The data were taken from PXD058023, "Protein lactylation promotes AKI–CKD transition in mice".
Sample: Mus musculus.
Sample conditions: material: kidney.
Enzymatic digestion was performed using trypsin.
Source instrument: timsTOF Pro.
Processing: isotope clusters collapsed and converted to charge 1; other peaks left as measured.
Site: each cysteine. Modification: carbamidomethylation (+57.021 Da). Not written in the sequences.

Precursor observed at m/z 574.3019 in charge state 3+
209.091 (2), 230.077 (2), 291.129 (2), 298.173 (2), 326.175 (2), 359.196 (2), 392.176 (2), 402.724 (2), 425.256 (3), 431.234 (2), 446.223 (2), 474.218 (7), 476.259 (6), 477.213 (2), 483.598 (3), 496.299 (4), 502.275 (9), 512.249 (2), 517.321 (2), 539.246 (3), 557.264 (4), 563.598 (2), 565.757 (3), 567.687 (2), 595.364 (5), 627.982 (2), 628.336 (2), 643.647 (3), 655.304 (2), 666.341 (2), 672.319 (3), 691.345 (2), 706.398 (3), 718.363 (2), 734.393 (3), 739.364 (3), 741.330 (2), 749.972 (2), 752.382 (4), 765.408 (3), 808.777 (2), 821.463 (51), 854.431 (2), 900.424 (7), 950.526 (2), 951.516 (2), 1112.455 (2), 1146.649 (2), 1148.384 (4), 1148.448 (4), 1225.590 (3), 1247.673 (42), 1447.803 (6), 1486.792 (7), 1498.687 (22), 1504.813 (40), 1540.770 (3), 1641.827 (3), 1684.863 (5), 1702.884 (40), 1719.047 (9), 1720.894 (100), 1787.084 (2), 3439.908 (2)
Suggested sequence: DTGK(+72.02)TPVEPEVAIHR (75%); alternatively something unlisted (25%)
Ion assignments: {"1720.894": "prec+", "821.463": "y7+", "1247.673": "y11+", "1504.813": "y13+", "502.275": "y13+++", "1486.792": "y13-H2O+", "474.218": "b4+", "900.424": "b8+", "1447.803": "y12+", "595.364": "y5+", "496.299": "y4+", "557.264": "b5-H2O+", "1225.590": "b11+", "425.256": "y3+", "706.398": "y6-H2O+", "672.319": "b6+", "446.223": "a4+", "402.724": "y7-NH3++", "298.173": "int TPV"}